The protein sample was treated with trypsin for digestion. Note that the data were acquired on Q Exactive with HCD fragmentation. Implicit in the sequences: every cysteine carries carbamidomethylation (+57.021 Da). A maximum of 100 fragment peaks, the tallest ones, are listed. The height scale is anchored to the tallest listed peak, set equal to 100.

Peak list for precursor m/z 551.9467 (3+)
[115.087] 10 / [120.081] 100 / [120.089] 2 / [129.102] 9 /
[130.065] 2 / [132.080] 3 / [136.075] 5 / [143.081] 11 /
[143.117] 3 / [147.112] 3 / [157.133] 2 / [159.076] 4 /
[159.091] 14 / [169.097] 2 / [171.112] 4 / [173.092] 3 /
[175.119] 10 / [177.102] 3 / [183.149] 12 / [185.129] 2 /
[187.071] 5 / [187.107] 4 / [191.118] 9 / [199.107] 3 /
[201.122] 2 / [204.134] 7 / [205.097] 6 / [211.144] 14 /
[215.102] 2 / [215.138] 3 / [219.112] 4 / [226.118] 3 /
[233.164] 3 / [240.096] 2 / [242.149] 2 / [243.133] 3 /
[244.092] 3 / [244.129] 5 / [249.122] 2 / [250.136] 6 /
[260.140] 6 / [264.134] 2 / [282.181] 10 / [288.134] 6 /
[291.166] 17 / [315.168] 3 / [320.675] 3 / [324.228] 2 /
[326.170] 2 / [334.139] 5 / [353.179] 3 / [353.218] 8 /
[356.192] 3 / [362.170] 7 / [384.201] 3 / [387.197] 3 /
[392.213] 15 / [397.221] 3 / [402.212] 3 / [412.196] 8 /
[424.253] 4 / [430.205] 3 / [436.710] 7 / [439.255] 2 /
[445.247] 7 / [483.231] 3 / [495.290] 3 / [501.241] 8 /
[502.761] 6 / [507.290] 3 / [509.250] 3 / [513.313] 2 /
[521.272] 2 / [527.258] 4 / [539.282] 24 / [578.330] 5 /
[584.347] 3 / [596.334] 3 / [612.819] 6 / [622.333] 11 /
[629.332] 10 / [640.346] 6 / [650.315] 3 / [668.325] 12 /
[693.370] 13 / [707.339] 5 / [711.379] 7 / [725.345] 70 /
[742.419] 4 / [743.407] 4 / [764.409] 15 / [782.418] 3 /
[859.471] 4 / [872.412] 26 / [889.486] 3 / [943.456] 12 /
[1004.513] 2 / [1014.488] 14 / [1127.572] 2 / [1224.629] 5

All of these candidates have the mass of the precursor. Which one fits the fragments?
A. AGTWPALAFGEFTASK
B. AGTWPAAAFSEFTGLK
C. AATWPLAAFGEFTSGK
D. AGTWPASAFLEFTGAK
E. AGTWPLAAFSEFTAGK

AATWPLAAFGEFTSGK, labeled C. Number of matched b and y ions: 1 for A, 1 for B, 21 for C, 1 for D and 2 for E.

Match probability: 0.99
Annotated peaks:
- 147.11: y1
- 204.13: y2
- 291.17: y3
- 392.21: y4
- 539.28: y5
- 668.33: y6
- 725.35: y7
- 872.41: y8
- 436.71: y8++
- 943.46: y9
- 1014.49: y10
- 1127.57: y11
- 1224.63: y12
- 612.82: y12++
- 143.08: b2
- 244.13: b3
- 430.21: b4
- 527.26: b5
- 640.35: b6
- 711.38: b7
- 782.42: b8
- 129.10: y1-H2O
- 187.11: y2-NH3
- 521.27: y5-H2O
- 650.32: y6-H2O
- 707.34: y7-H2O
- 226.12: b3-H2O
- 412.20: b4-H2O
- 509.25: b5-H2O
- 622.33: b6-H2O
- 693.37: b7-H2O
- 764.41: b8-H2O
- 115.09: a2
- 402.21: a4
- 157.13: internal-LA-CO
- 159.08: internal-GE-CO
- 173.09: internal-AT
- 177.10: internal-FG-CO
- 183.15: internal-PL-CO
- 185.13: internal-LA
- 187.07: internal-GE
- 191.12: internal-AF-CO
- 205.10: internal-FG
- 211.14: internal-PL
- 219.11: internal-AF
- 249.12: internal-FT
- 260.14: internal-TW-CO
- 282.18: internal-PLA
- 288.13: internal-TW
- 334.14: internal-FGE
- 353.22: internal-PLAA
- 397.22: internal-WPL
- 120.08: imm(F)
- 159.09: imm(W)